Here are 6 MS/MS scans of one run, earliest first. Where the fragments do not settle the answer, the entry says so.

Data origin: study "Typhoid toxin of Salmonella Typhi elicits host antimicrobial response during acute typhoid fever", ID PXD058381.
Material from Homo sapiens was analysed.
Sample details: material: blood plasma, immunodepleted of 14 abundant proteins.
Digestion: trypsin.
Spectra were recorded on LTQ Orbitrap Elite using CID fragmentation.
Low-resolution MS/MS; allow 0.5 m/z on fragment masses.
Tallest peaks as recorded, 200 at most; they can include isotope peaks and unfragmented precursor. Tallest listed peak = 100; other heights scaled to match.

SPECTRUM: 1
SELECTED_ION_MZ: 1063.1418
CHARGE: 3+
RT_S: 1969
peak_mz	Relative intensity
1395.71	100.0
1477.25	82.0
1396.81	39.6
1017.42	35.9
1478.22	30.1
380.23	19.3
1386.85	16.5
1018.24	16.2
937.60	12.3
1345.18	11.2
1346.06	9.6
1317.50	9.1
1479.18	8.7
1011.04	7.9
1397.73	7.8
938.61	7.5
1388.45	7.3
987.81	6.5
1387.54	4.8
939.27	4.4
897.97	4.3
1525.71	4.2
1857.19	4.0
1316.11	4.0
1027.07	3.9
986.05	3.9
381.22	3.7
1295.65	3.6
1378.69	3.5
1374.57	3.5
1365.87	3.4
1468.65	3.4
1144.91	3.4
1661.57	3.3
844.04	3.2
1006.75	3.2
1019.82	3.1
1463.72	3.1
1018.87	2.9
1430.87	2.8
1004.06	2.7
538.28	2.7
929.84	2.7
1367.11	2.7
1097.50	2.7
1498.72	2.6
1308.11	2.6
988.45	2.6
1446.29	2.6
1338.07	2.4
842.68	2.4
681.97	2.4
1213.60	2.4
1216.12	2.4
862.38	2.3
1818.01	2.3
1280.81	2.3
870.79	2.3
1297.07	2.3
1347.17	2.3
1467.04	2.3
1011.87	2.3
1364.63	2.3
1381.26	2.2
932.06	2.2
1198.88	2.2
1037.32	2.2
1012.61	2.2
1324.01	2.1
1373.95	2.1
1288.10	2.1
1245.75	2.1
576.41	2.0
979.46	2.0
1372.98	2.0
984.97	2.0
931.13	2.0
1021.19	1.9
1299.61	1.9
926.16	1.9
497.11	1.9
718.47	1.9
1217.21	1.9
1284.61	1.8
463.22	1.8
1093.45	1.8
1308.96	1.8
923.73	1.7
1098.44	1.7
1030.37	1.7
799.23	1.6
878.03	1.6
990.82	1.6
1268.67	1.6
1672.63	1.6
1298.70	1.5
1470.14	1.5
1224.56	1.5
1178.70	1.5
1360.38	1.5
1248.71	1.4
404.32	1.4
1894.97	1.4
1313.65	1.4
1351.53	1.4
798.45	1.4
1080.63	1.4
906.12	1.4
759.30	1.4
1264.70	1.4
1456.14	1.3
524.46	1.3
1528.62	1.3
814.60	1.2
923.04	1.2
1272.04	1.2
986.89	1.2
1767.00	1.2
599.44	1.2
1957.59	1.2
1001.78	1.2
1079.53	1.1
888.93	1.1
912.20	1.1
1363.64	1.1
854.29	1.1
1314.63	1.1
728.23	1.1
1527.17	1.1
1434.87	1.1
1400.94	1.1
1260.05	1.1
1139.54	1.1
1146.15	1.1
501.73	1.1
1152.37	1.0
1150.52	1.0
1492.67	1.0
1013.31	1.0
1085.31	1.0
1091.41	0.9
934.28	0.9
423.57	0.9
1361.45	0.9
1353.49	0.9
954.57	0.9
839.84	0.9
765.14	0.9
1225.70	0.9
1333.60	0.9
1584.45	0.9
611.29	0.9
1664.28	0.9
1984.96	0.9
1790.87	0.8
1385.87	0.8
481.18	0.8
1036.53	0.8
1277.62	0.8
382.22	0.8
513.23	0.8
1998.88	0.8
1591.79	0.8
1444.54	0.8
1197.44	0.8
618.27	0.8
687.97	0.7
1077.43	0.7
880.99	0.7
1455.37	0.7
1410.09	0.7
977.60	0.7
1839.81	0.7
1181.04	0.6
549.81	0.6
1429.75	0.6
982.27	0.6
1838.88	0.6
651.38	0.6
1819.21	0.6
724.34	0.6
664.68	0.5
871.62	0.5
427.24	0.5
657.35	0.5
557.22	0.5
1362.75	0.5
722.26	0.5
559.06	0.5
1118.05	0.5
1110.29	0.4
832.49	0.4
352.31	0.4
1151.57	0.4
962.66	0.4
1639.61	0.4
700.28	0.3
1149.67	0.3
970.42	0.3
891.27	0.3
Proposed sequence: HPYTGPSC[+57.0215]SQVVPVC[+57.0215]RPNPC[+57.0215]QN[+0.9840]GATC[+57.0215]SR
Match probability: 75%
Could also be: HPYTGPSC[+57.0215]SQVVPVC[+57.0215]RPNPC[+57.0215]Q[+0.9840]NGATC[+57.0215]SR (prob. 5%)
Peak identities (top candidate): 681.97: y_12++; 937.60: y_16++; 1345.18: y_24++; 1395.71: y_25++; 1477.25: y_26++; 1525.71: y_27++; 1017.42: y_27+++; 1463.72: b_26++; 1386.85: y_25-H2O++; 380.23: b_3-H2O+; 538.28: b_5-H2O+; 1097.50: b_10-H2O+; 1295.65: b_12-H2O+; 381.22: b_3-H2O+ isotope; 1098.44: b_10-H2O+ isotope

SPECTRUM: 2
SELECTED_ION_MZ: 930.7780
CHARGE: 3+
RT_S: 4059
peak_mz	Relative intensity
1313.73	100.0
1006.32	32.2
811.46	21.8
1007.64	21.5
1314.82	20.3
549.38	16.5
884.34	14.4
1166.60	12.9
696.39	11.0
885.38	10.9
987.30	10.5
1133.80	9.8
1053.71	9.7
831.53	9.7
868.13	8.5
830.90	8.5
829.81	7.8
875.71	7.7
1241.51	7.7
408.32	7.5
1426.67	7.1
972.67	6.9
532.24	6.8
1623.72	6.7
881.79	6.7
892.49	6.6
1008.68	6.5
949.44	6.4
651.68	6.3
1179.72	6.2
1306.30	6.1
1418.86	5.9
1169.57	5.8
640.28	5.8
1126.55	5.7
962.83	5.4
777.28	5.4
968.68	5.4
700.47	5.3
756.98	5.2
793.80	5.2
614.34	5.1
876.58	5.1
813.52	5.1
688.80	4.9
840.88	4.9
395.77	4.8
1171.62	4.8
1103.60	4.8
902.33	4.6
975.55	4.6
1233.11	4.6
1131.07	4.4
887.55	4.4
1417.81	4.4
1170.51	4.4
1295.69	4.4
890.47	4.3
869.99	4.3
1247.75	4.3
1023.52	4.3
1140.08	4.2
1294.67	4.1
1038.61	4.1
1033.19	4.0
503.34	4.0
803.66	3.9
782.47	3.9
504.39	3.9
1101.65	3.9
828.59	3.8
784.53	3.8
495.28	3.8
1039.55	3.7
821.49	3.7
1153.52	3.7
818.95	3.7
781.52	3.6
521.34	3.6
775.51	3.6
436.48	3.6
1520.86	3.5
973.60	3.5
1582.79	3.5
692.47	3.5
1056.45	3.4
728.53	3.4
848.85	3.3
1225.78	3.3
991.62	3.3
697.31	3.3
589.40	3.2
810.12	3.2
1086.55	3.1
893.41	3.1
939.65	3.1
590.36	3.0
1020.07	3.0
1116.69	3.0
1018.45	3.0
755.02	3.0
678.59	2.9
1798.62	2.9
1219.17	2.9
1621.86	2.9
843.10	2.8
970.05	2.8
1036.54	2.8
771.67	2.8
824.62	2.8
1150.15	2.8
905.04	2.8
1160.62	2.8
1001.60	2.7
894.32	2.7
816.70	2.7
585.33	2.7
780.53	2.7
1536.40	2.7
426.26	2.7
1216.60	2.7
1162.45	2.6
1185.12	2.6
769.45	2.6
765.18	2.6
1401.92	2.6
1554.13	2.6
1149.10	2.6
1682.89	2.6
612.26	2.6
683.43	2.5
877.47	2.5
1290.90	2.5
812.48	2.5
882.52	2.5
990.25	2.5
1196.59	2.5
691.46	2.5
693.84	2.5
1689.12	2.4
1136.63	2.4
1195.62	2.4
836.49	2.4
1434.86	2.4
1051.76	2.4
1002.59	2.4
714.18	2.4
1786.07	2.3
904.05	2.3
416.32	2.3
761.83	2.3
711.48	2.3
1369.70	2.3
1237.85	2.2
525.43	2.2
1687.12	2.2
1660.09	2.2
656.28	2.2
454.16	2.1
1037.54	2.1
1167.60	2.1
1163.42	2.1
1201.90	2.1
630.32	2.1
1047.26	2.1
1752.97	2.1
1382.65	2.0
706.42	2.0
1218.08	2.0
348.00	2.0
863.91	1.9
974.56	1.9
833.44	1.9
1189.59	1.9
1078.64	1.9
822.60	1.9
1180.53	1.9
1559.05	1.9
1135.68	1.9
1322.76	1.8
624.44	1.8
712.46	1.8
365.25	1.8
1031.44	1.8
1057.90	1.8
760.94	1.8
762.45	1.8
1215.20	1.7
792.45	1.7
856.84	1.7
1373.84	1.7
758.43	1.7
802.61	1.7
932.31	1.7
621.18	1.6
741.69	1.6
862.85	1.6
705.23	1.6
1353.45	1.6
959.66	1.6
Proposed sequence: RNTEILTGSW[+31.9898]SDQTYPEGTQAIYK
Match probability: 35%
Peak identities: 1006.32: y_9+; 1169.57: y_10+; 614.34: b_5+; 811.46: b_14++; 1313.73: b_23-H2O++; 884.34: b_15-NH3++ or b_15-H2O++; 1170.51: y_10+ isotope

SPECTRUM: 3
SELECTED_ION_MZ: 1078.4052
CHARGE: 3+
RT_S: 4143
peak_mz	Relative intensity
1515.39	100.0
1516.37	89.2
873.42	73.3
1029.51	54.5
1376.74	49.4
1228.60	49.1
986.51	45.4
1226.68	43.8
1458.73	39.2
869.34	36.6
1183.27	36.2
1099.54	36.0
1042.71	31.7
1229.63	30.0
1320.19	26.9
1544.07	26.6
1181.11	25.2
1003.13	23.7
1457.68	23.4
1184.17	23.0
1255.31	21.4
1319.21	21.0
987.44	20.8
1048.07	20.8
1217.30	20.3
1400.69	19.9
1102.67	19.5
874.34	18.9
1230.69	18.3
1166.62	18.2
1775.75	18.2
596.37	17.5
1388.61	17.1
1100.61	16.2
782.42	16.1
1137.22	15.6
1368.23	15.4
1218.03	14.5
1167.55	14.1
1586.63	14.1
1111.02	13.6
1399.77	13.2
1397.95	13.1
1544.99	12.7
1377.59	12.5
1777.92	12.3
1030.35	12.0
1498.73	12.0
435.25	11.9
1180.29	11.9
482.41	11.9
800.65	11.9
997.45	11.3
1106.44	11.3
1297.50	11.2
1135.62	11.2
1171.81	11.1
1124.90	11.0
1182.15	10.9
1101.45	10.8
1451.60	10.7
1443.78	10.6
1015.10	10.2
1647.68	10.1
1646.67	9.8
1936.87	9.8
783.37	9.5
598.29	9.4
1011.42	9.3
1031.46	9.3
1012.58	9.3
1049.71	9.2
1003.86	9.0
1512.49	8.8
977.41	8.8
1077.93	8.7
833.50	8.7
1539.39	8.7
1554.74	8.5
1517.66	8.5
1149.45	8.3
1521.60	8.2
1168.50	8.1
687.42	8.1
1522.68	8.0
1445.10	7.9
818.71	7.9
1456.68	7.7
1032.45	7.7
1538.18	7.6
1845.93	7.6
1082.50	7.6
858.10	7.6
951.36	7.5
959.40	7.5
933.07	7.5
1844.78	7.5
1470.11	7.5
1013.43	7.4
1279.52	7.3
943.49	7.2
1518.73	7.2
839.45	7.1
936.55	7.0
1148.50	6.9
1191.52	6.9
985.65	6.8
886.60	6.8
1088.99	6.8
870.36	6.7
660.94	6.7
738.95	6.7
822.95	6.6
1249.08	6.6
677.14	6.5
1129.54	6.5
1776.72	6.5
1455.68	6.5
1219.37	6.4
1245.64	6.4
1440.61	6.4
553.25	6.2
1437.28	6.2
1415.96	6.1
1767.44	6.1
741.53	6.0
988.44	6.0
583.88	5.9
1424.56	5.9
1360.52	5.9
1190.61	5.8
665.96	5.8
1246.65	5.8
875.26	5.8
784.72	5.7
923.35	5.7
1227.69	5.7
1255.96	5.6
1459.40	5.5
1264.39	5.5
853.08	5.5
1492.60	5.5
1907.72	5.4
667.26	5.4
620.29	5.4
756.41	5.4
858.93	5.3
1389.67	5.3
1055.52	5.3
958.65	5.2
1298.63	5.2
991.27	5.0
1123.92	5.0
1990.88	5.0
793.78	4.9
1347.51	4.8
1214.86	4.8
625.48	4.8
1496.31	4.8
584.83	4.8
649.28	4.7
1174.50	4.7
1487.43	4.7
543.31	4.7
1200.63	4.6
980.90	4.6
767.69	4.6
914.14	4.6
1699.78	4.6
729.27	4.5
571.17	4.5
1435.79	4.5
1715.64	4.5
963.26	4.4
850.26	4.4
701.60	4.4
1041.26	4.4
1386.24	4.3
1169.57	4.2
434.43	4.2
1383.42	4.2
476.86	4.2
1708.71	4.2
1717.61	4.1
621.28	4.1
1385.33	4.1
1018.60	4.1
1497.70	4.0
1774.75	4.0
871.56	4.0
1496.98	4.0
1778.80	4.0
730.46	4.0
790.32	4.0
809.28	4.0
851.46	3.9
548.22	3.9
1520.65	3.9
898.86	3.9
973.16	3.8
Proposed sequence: RYDYC[+57.0215]DILEC[+57.0215]EEEC[+57.0215]MHC[+57.0215]SGENYDGK at M+1
Match probability: 85%
From protein: Plasminogen (PLG, P00747)
Peak identities: 482.41: y_4+; 596.37: y_5+; 782.42: y_7+; 869.34: y_8+; 1029.51: y_9+; 1166.62: y_10+; 1297.50: y_11+; 1586.63: y_13+; 1715.64: y_14+; 1844.78: y_15+; 1003.13: y_16++; 1399.77: y_22++; 435.25: b_3+; 598.29: b_4+; 873.42: b_6+; 986.51: b_7+; 1099.54: b_8+; 1228.60: b_9+; 1388.61: b_10+; 1517.66: b_11+; 1646.67: b_12+; 1775.75: b_13+; 1102.67: b_16++; 1319.21: b_20++; 1515.39: b_23++; 1148.50: y_10-H2O+; 1279.52: y_11-H2O+; 1082.50: b_8-NH3+; 1457.68: y_12+ or b_22++; 783.37: y_7+ isotope; 870.36: y_8+ isotope; 874.34: b_6+ isotope; 987.44: b_7+ isotope; 1030.35: y_9+ isotope; 1100.61: b_8+ isotope; 1167.55: y_10+ isotope; 1229.63: b_9+ isotope; 1298.63: y_11+ isotope; 1389.67: b_10+ isotope; 1518.73: b_11+ isotope; 1647.68: b_12+ isotope; 1776.72: b_13+ isotope; 1845.93: y_15+ isotope

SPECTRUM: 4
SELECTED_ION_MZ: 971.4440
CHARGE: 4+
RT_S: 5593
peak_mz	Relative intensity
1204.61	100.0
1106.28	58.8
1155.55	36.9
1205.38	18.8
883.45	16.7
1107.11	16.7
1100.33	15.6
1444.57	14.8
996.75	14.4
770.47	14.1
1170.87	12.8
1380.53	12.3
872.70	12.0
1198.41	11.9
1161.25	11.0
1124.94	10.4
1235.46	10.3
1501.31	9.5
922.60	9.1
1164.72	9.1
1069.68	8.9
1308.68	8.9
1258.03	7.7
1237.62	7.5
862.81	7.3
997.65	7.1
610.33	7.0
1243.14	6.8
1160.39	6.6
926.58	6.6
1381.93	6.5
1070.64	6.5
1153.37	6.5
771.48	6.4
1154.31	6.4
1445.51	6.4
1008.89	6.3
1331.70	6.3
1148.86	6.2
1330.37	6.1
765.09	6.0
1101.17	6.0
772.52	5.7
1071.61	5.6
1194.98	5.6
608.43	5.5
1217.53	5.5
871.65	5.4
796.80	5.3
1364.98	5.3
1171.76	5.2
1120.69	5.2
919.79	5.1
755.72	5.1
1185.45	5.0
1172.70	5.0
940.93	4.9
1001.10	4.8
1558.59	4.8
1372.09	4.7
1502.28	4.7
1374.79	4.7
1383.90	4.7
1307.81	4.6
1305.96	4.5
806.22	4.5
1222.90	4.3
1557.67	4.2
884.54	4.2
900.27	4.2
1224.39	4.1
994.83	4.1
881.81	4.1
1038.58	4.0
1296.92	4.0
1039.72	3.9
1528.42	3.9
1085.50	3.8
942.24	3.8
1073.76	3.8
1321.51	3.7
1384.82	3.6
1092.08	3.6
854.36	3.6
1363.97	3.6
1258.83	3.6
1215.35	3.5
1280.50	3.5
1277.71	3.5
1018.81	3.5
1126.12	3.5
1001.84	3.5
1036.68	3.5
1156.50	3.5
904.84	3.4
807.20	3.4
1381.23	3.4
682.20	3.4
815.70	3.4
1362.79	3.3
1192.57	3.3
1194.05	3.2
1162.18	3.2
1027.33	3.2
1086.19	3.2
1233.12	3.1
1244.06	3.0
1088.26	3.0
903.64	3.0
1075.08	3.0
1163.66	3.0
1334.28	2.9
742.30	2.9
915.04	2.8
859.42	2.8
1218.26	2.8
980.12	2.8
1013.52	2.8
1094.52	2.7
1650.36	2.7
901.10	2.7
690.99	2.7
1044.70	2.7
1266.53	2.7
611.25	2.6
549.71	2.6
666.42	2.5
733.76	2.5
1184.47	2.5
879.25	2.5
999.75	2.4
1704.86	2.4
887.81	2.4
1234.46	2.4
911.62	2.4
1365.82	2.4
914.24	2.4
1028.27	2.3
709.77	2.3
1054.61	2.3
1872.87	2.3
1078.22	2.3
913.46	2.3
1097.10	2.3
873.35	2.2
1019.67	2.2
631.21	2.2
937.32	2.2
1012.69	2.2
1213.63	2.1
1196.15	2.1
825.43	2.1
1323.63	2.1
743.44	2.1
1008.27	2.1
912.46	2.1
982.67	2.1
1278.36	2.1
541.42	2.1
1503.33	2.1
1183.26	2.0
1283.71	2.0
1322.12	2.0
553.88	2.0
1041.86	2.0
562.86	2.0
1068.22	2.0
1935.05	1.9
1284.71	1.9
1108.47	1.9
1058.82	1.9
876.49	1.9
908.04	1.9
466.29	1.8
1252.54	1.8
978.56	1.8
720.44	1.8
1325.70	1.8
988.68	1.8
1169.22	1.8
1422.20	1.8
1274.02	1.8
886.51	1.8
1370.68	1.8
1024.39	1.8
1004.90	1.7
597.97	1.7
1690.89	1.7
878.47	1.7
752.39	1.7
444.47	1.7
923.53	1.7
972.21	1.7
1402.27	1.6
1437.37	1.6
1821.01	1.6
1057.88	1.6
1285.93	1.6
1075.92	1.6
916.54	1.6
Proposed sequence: LC[+57.0215]FFPFVENGHSESSGQ[-17.0265]THLEGDTVQIIC[+57.0215]NTGYR
Match probability: 15%
Could also be: LC[+57.0215]FFPFVEN[-17.0265]GHSESSGQTHLEGDTVQIIC[+57.0215]NTGYR (prob. 10%); LC[+57.0215]FFPFVENGHSESSGQTHLEGDTVQ[-17.0265]IIC[+57.0215]NTGYR (prob. 10%)
Peak identities (top candidate): 770.47: y_6+; 883.45: y_7+; 996.75: y_8+; 1124.94: y_9+; 1106.28: y_30+++; 911.62: b_7+; 1380.53: b_25++; 1444.57: b_26++; 771.48: y_6+ isotope; 884.54: y_7+ isotope; 997.65: y_8+ isotope; 1126.12: y_9+ isotope

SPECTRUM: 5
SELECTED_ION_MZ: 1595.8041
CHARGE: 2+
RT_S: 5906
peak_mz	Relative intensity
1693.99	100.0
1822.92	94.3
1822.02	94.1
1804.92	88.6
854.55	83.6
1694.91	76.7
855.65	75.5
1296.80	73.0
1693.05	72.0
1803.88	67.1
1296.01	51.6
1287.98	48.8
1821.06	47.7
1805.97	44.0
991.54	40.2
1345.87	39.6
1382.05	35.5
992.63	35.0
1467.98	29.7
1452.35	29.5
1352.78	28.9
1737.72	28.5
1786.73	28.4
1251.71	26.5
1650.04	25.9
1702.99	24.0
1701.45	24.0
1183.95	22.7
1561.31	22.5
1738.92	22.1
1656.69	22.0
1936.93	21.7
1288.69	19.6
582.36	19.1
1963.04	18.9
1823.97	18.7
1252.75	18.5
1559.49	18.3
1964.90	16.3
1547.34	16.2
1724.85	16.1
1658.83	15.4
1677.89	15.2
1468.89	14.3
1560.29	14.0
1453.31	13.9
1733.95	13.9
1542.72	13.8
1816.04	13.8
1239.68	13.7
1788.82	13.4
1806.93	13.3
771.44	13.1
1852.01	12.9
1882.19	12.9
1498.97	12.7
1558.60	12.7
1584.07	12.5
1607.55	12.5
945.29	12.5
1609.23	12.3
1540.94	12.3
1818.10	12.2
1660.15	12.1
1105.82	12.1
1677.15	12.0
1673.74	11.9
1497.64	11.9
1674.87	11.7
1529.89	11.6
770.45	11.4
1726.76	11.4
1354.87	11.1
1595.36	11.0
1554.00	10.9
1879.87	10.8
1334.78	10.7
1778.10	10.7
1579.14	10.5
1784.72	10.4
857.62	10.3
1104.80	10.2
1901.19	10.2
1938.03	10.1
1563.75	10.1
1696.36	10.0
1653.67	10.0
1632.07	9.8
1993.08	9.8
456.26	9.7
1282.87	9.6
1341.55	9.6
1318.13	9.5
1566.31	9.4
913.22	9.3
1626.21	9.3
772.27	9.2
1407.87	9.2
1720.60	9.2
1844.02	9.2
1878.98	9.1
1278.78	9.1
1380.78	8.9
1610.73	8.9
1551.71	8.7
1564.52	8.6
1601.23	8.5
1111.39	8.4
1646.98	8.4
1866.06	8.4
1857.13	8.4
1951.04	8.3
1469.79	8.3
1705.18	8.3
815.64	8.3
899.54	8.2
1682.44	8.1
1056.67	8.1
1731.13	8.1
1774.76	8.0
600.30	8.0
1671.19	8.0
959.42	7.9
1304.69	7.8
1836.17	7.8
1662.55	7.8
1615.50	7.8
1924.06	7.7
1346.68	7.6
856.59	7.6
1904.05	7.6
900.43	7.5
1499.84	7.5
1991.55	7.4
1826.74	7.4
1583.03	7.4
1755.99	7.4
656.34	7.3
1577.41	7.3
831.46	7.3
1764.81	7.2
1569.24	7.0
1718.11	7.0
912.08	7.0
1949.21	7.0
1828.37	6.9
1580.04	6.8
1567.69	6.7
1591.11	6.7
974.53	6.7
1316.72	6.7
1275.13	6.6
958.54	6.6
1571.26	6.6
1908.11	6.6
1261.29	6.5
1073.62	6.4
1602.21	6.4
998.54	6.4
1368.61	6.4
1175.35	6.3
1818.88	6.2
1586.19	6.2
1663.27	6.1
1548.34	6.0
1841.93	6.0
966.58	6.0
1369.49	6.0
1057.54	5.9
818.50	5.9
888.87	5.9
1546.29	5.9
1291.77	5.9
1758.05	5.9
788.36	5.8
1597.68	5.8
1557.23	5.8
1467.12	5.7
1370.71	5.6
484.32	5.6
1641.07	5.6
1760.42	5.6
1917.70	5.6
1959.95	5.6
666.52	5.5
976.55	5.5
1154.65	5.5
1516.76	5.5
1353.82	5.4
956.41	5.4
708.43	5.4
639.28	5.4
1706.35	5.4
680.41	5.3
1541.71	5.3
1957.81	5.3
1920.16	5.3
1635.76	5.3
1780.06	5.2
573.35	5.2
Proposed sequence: GTEAAAVPEVELSDQPEN[+0.9840]TFLHPIIQIDR
Match probability: 65%
Could also be: GTEAAAVPEVELSDQ[+0.9840]PENTFLHPIIQIDR (prob. 20%)
From protein: Thyroxine-binding globulin (SERPINA7, P05543)
Peak identities (top candidate): 854.55: y_7+; 991.54: y_8+; 1104.80: y_9+; 1251.71: y_10+; 1352.78: y_11+; 1467.98: y_12+; 1693.99: y_14+; 1822.02: y_15+; 1936.93: y_16+; 1296.01: y_22++; 1345.87: y_23++; 1452.35: y_26++; 600.30: b_7+; 1497.64: b_15+; 974.53: y_8-NH3+; 1334.78: y_11-H2O+; 582.36: b_7-H2O+; 1252.75: y_10+ isotope; 1353.82: y_11+ isotope; 1468.89: y_12+ isotope; 1694.91: y_14+ isotope; 1822.92: y_15+ isotope; 1938.03: y_16+ isotope

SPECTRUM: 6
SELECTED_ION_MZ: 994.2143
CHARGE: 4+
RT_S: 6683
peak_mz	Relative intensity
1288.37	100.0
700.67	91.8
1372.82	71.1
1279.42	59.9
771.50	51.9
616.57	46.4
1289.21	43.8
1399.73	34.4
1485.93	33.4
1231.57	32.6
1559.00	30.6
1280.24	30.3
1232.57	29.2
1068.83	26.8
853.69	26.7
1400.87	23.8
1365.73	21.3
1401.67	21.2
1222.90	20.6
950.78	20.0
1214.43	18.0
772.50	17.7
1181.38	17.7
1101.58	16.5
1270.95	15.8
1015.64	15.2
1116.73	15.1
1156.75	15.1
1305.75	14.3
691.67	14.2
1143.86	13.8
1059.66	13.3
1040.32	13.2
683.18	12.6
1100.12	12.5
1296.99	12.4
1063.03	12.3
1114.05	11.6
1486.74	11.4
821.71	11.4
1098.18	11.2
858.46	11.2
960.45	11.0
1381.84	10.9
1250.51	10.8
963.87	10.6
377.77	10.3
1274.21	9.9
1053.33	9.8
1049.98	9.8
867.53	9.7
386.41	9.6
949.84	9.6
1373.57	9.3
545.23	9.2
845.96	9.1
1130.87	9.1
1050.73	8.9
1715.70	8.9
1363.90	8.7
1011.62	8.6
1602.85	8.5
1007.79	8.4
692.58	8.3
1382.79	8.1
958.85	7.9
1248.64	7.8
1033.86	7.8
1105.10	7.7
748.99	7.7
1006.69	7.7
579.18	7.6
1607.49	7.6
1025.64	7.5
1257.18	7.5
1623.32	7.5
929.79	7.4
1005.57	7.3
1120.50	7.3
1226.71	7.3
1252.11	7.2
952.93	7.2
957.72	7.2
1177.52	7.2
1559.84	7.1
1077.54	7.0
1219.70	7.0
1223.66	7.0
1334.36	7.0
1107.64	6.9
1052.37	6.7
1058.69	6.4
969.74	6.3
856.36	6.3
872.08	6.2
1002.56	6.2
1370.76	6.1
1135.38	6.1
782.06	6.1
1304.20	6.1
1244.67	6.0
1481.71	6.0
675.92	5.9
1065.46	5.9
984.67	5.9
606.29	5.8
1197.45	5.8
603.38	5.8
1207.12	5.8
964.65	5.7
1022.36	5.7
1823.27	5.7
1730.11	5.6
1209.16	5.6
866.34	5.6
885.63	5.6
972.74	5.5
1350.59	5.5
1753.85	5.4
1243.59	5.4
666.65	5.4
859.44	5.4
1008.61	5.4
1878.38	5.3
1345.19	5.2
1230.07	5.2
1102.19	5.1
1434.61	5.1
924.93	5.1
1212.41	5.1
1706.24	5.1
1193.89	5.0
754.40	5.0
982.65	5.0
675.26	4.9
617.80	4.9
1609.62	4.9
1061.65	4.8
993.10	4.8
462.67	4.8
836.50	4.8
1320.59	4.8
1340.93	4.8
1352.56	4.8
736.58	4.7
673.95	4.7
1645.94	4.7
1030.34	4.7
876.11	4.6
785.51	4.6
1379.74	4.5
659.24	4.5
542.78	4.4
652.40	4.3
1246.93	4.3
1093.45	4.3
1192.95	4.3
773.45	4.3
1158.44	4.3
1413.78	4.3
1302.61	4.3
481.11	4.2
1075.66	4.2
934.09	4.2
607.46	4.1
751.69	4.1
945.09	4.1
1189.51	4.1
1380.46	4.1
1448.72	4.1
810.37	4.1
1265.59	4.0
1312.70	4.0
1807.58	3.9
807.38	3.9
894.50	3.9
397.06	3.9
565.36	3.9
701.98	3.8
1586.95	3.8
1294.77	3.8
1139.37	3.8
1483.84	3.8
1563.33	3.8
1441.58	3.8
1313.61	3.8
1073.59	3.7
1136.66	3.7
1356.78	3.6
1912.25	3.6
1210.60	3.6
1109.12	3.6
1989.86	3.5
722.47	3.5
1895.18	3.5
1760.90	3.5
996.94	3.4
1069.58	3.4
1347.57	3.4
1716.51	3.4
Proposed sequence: LHDNQN[-17.0265]GWSGDSAPVELILSDETLPAPEFSPEPESGR
Match probability: 15%
Could also be: LHDN[-17.0265]QNGWSGDSAPVELILSDETLPAPEFSPEPESGR (prob. 15%); LHDNQ[-17.0265]NGWSGDSAPVELILSDETLPAPEFSPEPESGR (prob. 10%)
Peak identities (top candidate): 545.23: y_5+; 771.50: y_7+; 386.41: y_7++; 858.46: y_8+; 1005.57: y_9+; 1231.57: y_11+; 616.57: y_11++; 1302.61: y_12+; 1399.73: y_13+; 700.67: y_13++; 1365.73: b_13+; 845.96: b_16++; 1015.64: b_19++; 1116.73: b_21++; 1181.38: b_22++; 1288.37: b_24++; 1559.00: b_29++; 1715.70: b_32++; 1222.90: b_23-H2O++; 1279.42: b_24-H2O++; 772.50: y_7+ isotope; 859.44: y_8+ isotope; 1232.57: y_11+ isotope; 1400.87: y_13+ isotope